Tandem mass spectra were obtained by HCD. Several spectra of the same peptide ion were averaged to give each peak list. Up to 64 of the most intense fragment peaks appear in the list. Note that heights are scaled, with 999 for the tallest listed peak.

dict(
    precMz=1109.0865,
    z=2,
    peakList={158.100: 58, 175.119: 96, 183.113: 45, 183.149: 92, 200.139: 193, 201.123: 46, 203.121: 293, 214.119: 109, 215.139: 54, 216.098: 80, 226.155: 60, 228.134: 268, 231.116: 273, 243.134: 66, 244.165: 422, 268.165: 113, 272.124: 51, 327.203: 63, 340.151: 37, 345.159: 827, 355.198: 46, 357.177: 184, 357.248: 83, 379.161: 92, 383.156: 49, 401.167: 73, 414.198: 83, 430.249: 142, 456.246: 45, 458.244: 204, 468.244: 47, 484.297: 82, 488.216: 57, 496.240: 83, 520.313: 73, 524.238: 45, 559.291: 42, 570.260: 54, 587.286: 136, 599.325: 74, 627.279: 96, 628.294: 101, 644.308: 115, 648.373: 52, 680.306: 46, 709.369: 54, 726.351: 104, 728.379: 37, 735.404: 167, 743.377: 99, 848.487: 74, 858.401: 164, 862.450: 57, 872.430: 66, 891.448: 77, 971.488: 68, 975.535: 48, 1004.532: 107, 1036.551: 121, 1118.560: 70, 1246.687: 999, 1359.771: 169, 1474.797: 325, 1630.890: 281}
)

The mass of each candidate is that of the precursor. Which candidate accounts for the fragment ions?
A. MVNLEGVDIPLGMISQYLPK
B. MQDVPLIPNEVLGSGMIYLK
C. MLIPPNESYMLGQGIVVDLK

The peptide is MVNLEGVDIPLGMISQYLPK (A). Looking at matched b and y ions, we get 19 for A, 0 for B and 0 for C.

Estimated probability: 0.99
Peaks accounted for: IS-18 internal at 183.113; NL-28 internal at 200.139; IS internal at 201.123; a2 at 203.121; VN internal at 214.119; LE-28 internal at 215.139; SQ internal at 216.098; y2-18 at 226.155; NL internal at 228.134; b2 at 231.116; LE internal at 243.134; y2 at 244.165; PLG internal at 268.165; GVD internal at 272.124; VNL internal at 327.203; b3 at 345.159; NLE internal at 357.177; y3 at 357.248; SQY internal at 379.161; EGVD internal at 401.167; NLEG internal at 414.198; a4 at 430.249; VNLE internal at 456.246; b4 at 458.244; y4 at 520.313; a5 at 559.291; b5-17 at 570.260; b5 at 587.286; PLGMIS internal at 599.325; b6-17 at 627.279; b6 at 644.308; y5 at 648.373; b7-17 at 726.351; y6 at 735.404; b7 at 743.377; y7 at 848.487; b8 at 858.401; b9 at 971.488; y9 at 1036.551; y11 at 1246.687; y12 at 1359.771; y13 at 1474.797; y15 at 1630.890